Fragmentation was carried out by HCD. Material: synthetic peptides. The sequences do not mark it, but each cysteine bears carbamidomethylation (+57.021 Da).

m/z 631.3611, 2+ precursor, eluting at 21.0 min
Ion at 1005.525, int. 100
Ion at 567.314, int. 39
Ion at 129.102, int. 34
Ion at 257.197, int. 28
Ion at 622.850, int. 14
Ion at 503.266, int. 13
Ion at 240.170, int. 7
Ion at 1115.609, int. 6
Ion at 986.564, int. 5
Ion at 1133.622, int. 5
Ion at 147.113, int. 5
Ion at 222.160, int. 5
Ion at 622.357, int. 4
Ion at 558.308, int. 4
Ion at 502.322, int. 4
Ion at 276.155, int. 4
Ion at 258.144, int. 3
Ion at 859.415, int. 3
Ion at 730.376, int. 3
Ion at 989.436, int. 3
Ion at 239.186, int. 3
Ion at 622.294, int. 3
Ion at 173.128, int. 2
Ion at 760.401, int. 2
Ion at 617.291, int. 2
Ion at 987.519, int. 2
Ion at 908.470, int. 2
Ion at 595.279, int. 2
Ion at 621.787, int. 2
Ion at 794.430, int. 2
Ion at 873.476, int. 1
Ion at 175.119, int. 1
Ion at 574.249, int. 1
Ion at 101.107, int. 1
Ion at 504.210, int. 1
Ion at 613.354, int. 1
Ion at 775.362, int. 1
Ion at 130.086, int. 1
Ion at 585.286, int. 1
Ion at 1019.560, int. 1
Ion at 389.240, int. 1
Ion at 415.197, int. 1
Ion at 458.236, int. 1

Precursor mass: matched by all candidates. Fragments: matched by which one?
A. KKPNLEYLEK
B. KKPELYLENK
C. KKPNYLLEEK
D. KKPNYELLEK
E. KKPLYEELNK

KKPNYELLEK (D). Matches (b and y ions) = 14 for A, 9 for B, 12 for C, 16 for D and 9 for E.

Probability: 0.99
Peak assignments: 147.113: y1, 276.155: y2, 389.240: y3, 502.322: y4, 794.430: y6, 908.470: y7, 1005.525: y8, 503.266: y8^2, 1133.622: y9, 567.314: y9^2, 257.197: b2, 760.401: b6, 873.476: b7, 986.564: b8, 1115.609: b9, 558.308: b9^2, 129.102: y1-18, 130.086: y1-17, 258.144: y2-18, 987.519: y8-18, 239.186: b2-18, 240.170: b2-17, 101.107: a1, 622.357: precursor-18^2, 622.850: precursor-17^2, 504.210: int(PNYE), 617.291: int(PNYEL), 730.376: int(PNYELL)